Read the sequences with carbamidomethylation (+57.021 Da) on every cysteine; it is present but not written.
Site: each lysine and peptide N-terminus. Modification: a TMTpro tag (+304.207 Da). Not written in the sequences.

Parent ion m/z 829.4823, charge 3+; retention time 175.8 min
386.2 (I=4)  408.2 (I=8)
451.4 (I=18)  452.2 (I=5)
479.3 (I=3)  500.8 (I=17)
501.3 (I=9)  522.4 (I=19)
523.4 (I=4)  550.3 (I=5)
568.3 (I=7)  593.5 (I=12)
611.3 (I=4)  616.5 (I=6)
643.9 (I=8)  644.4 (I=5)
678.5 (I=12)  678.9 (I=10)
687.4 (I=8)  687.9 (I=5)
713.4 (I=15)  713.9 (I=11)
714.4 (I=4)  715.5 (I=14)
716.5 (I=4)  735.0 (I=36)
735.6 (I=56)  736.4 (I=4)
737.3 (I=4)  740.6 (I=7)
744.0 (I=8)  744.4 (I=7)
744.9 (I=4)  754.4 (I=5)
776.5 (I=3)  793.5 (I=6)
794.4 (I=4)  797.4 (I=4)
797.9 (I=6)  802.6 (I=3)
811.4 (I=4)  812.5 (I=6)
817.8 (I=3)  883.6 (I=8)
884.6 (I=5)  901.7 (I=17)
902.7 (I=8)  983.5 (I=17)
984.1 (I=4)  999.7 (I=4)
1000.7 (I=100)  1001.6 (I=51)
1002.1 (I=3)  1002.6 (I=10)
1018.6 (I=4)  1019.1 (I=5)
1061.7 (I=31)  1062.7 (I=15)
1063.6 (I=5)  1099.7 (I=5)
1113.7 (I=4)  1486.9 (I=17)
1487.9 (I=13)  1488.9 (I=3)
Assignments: {"451.4": "y1", "452.2": "y1 isotope", "500.8": "y6^2", "522.4": "y2", "523.4": "y2 isotope", "593.5": "y3", "616.5": "b3", "678.5": "b10-H2O^2", "713.4": "y10^2", "715.5": "b4", "716.5": "b4 isotope", "735.0": "b11-H2O^2", "740.6": "y4", "744.0": "b11^2", "793.5": "y11^2", "802.6": "b5", "883.6": "b6-H2O", "884.6": "b6-H2O isotope", "901.7": "b6", "902.7": "b6 isotope", "983.5": "b15^2 or y6-NH3", "1000.7": "y6", "1001.6": "y6 isotope", "1061.7": "b7", "1062.7": "b7 isotope", "1113.7": "y7", "1486.9": "b11", "1487.9": "b11 isotope"}
Peptide call: VLVVSVCPQSLPYFAAK
Assignment confidence: 0.99
Alternative assignments: nothing close
Calculated mass: 2485.4264 Da
Precursor mass error: -0.5 ppm
Share of listed intensity explained: 66%
Bonds covered: 11 of 16
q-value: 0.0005
Protein: Nuclear prelamin A recognition factor (NARF, Q9UHQ1)
Location: 93-109
Order not fixed by the main ion series: V1-V3, P8-S10, P12-Y13

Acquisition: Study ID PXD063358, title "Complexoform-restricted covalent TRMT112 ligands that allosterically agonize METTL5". Sample from Homo sapiens. Sample details: strain: Ramos; material: cells; extract: streptavidin enrichment of probe-labelled proteins (protein-directed ABPP); method: TMT multiplex, MS3, Orbitrap; multiplexed conditions: DMSO or competitors FWG-1A, FWG-1B, FWG-2A, FWG-2B (50 µM, 3 h) followed by alkyne probes FWG-3A, FWG-3B, FWG-4A, FWG-4B (10 µM, 1 h); fraction: 02. enzyme=trypsin. Fragmentation: CID. Fragments were measured at unit resolution, so match them within 0.5 m/z.